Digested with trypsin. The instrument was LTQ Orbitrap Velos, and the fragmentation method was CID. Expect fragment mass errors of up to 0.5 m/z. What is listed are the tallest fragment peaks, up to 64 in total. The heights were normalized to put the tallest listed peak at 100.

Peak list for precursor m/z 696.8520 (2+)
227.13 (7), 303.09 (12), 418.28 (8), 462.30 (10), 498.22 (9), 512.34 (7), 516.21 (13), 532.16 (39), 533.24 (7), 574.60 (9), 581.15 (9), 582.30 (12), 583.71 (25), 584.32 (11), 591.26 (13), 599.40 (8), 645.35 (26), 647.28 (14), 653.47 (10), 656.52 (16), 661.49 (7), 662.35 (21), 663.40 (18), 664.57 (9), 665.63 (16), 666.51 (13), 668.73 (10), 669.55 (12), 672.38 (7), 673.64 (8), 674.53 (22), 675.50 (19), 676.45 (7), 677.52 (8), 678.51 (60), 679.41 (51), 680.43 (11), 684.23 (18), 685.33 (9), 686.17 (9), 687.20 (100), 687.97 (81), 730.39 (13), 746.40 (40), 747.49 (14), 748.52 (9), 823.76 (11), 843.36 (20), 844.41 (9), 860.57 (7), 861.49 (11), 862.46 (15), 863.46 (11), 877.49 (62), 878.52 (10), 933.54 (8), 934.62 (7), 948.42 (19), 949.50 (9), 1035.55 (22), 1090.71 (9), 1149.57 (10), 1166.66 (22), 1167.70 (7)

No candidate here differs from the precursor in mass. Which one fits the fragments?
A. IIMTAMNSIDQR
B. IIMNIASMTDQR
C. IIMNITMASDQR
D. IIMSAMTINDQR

Answer: D (IIMSAMTINDQR).

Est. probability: 99%
Fragment matches: b2 (227.13), y2 (303.09), y3 (418.28), b5-H2O (498.22), b5 (516.21), y4 (532.16), y4 13C (533.24), y5 (645.35), b6 (647.28), b7-H2O (730.39), y6 (746.40), y6 13C (747.49), b8-H2O (843.36), b8-H2O 13C (844.41), y7-NH3 (860.57), b8 (861.49), y7 (877.49), y7 13C (878.52), y8 (948.42), y8 13C (949.50), y9 (1035.55), b10 (1090.71), y10-NH3 (1149.57), y10 (1166.66), y10 13C (1167.70)